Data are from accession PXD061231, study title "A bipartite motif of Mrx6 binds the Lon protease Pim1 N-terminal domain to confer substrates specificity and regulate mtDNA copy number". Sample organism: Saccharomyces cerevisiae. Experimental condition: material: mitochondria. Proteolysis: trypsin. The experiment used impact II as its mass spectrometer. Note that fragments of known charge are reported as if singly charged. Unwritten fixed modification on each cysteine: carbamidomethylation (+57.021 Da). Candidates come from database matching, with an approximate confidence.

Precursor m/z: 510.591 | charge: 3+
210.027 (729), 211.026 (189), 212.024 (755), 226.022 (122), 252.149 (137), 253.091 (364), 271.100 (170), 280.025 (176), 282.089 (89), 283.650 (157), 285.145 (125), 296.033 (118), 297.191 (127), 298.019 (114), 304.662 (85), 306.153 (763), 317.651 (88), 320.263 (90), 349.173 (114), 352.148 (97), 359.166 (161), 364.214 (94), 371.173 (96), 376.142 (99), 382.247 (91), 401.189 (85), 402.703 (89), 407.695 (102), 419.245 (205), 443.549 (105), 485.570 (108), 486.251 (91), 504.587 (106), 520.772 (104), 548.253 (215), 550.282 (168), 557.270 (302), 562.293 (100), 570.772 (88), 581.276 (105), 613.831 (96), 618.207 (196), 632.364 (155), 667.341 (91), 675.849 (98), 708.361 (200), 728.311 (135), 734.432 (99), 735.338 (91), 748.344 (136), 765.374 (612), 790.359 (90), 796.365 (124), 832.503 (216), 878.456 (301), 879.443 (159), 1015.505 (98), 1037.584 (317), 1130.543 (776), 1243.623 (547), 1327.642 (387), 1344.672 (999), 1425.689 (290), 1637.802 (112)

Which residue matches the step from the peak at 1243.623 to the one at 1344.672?
They sit 101.049 apart, and that matches threonine (T) (residue mass 101.048).

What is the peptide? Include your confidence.
NATLDHITNMIMR
Confidence: almost certain, 99%
Runners-up: none

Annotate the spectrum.
1344.672  y11
1130.543  y9
1243.623  y10
1327.642  y11-NH3
878.456  y7
419.245  y3
708.361  y12++
550.282  y4
748.344  y6-NH3
504.587  precursor-H2O+++
1015.505  y8
317.651  b6-H2O++

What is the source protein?
Small ribosomal subunit protein uS7m (RSM7, P47150), residues 111 to 123.

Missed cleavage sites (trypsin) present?
Missed cleavages: none.